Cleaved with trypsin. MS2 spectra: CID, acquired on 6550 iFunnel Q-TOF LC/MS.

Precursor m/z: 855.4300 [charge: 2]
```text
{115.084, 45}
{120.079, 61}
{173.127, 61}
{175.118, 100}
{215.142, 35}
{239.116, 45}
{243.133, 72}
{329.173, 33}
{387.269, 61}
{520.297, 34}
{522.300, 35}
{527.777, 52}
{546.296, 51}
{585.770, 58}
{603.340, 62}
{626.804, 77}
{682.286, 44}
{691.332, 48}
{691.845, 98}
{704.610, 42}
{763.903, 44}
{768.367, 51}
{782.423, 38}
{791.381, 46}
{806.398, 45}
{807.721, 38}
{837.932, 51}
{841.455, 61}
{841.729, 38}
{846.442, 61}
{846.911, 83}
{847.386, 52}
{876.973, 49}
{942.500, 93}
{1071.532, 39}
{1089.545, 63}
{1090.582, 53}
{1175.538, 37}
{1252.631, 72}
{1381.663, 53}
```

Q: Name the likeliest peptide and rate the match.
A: GASLEYFTTHTDLVR (99%)

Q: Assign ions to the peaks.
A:
175.118 y1
387.269 y3
603.340 y5
841.455 y7
942.500 y8
1252.631 y10
1381.663 y11
691.332 y11^2+
768.367 b7
846.911 parent-NH3^2+
120.079 F immonium

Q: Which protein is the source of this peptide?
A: dihydropyrimidine dehydrogenase (NADP(+)) (L484_019329, W9RAZ6, Morus notabilis), residues 372 to 386.

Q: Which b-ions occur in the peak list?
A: b7.

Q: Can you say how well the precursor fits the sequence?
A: We calculate m/z 855.4283, so the error is +2.0 ppm.

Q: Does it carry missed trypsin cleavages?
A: The peptide contains none.